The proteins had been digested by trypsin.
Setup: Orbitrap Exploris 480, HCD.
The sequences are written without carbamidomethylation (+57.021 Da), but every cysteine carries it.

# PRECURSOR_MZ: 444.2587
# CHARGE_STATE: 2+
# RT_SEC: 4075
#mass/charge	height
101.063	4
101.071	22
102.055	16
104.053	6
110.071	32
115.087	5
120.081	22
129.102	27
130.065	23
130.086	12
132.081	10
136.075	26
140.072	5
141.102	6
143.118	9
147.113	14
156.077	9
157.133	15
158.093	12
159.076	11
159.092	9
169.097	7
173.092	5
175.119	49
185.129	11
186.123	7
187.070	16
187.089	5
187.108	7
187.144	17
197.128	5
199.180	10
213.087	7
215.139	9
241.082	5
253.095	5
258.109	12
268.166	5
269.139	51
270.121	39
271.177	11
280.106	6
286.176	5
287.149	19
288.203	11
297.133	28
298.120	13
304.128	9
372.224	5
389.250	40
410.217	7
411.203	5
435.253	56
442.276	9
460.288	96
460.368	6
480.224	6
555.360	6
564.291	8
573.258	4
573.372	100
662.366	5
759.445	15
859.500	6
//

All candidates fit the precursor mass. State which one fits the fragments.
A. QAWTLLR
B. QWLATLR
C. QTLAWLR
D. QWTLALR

QWLATLR, option B. Matches (b and y ions) = 3 for A, 6 for B, 3 for C and 4 for D.

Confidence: 0.99
Matched peaks:
175.119: y1
288.203: y2
389.250: y3
460.288: y4
573.372: y5
759.445: y6
158.093: y1-NH3
271.177: y2-NH3
372.224: y3-NH3
442.276: y4-H2O
555.360: y5-H2O
297.133: b2-H2O
298.120: b2-NH3
410.217: b3-H2O
411.203: b3-NH3
101.071: a1
287.149: a2
435.253: prec-H2O++
157.133: int LA-CO
173.092: int AT
185.129: int LA
187.144: int TL-CO
197.128: int TL-H2O
215.139: int TL
268.166: int LAT-H2O
286.176: int LAT
159.092: Imm-W